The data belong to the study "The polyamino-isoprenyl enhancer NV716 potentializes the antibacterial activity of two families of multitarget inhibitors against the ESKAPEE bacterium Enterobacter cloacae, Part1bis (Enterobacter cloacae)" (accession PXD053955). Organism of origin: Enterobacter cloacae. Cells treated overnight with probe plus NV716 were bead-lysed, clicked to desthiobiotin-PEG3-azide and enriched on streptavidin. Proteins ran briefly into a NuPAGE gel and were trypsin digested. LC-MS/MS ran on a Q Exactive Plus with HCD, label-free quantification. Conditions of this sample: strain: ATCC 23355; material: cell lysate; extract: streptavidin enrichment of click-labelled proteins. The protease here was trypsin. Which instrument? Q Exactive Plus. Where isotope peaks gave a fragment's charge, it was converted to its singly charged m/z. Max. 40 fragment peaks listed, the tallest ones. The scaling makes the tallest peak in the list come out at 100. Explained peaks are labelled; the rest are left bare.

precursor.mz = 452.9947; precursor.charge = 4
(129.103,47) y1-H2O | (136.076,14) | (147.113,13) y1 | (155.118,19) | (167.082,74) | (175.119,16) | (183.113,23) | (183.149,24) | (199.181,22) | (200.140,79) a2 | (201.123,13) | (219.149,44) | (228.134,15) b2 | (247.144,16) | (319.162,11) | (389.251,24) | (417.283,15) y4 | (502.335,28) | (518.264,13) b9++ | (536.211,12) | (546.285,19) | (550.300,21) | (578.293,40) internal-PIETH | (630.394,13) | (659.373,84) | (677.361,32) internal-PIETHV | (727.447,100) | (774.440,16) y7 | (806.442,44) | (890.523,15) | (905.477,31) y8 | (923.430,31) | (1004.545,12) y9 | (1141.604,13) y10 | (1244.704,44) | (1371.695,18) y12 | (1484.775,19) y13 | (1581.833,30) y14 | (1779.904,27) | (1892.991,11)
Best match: NLPIETHVMDLEAAKK
Confidence: firm
PTMs: none
Formula: C79H133N21O25S
Monoisotopic mass: 1807.9502 Da
Precursor mass error: -0.3 ppm
Intensity explained: 34%
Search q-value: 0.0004
Source protein: Alanine--tRNA ligase (alaS, A0A7H8UDQ4)
Species: Enterobacter cloacae
Measured neutral mass: 1807.950 Da
Order taken from the database: N1-L2, E5-T6, D10-E12, A13-K15